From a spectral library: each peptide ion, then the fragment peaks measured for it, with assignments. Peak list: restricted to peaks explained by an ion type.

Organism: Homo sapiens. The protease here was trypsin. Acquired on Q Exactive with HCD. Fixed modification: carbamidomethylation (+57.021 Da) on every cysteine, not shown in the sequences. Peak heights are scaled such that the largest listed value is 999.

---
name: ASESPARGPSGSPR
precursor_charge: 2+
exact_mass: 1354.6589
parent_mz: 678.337
mz: [534.779, 669.329, 657.328, 964.492, 255.145, 1084.497, 482.750, 175.119, 1051.525, 699.341, 491.263, 526.266, 270.108, 159.076, 272.172, 1056.508, 600.308, 867.445, 102.055, 288.118, 112.087, 375.149, 131.081, 1066.487, 217.081, 357.138, 796.403, 997.460, 1181.556, 199.070, 304.113, 525.774, 416.224, 940.444, 158.092, 1180.565, 141.065]
intensity: [999, 656, 540, 426, 365, 303, 268, 213, 157, 146, 143, 143, 136, 129, 124, 114, 111, 108, 90, 82, 71, 71, 70, 69, 69, 67, 62, 58, 56, 35, 30, 28, 26, 25, 22, 21, 20]
ann: ["y11²⁺", "p-H2O²⁺", "y7", "y10-NH3", "y2-NH3", "b12", "y10-NH3²⁺", "y1", "y11-NH3", "b7", "y10²⁺", "y11-NH3²⁺", "b3-H2O", "b2", "y2", "a12", "y6", "y9-NH3", "immonium E", "b3", "immonium R-NH3", "b4", "a2", "b12-H2O", "int SE", "b4-H2O", "y8-NH3", "b11", "b13", "int SE-H2O", "int SES", "y11-H2O²⁺", "y4", "b10", "y1-NH3", "y12-NH3", "b2-H2O"]
Certainty: 0.99

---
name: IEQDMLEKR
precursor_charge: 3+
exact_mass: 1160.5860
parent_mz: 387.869
mz: [791.405, 175.119, 545.339, 303.213, 432.255, 676.380, 451.724, 515.751, 355.124, 215.139, 451.230, 102.055, 338.693, 243.134, 104.053, 396.207, 524.757, 101.071, 273.173, 460.237, 158.092, 286.187, 599.247, 112.087, 774.383, 373.135, 902.439, 528.314]
intensity: [999, 815, 801, 767, 746, 563, 553, 552, 496, 465, 414, 286, 214, 196, 179, 119, 100, 93, 91, 72, 72, 69, 68, 68, 67, 65, 63, 62]
ann: ["y6", "y1", "y4", "y2", "y3", "y5", "y7-NH3²⁺", "y8-H2O²⁺", "int EQD-H2O", "a2", "y7-H2O²⁺", "immonium E", "y5²⁺", "b2", "immonium M", "y6²⁺", "y8²⁺", "immonium Q", "y4²⁺", "y7²⁺", "y1-NH3", "y2-NH3", "b5-H2O", "immonium R-NH3", "y6-NH3", "int EQD", "y7-NH3", "y4-NH3"]
Certainty: 0.99

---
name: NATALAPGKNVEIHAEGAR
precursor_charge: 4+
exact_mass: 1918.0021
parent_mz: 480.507
mz: [459.911, 689.364, 158.092, 503.256, 640.315, 882.441, 320.661, 110.071, 724.882, 753.398, 173.092, 483.591, 640.838, 1095.552, 286.176, 432.219, 145.097, 981.508, 186.087, 157.133, 283.176, 185.128, 303.177, 186.123, 175.119, 548.279, 377.203, 625.330, 612.326, 680.853, 226.118, 155.081, 544.964, 496.288, 397.219, 491.259, 214.118, 441.724, 102.055, 1280.674, 169.060, 127.087, 251.150, 696.364, 246.156, 716.371, 343.161, 339.202, 680.356, 521.285, 269.124]
intensity: [999, 852, 604, 588, 419, 378, 340, 331, 298, 295, 278, 244, 238, 237, 217, 216, 211, 208, 205, 200, 195, 193, 184, 178, 170, 160, 157, 143, 140, 123, 121, 98, 78, 77, 76, 76, 67, 66, 62, 61, 60, 58, 55, 54, 54, 50, 50, 47, 46, 43, 42]
ann: ["y13³⁺", "y13²⁺", "a2", "y5", "y6", "y8", "y6²⁺", "immonium H", "y14²⁺", "y7", "int AT", "y14³⁺", "y12²⁺", "y10", "int TAL", "y4", "int AT-CO", "y9", "b2", "int AL-CO", "int PGK", "int AL", "y3", "int GK", "y1", "y10²⁺", "y7²⁺", "int PGKNVE", "y11²⁺", "y13-NH3²⁺", "int APG", "int PG", "y16³⁺", "int PGKNV", "int PGKN", "y9²⁺", "int NV", "y8²⁺", "immonium E", "y12", "b2-NH3", "int PG-CO", "int IH", "b8", "y2", "y14-NH3²⁺", "int NVE", "int LAPG", "y13-H2O²⁺", "y15³⁺", "b3-H2O"]
Certainty: 0.99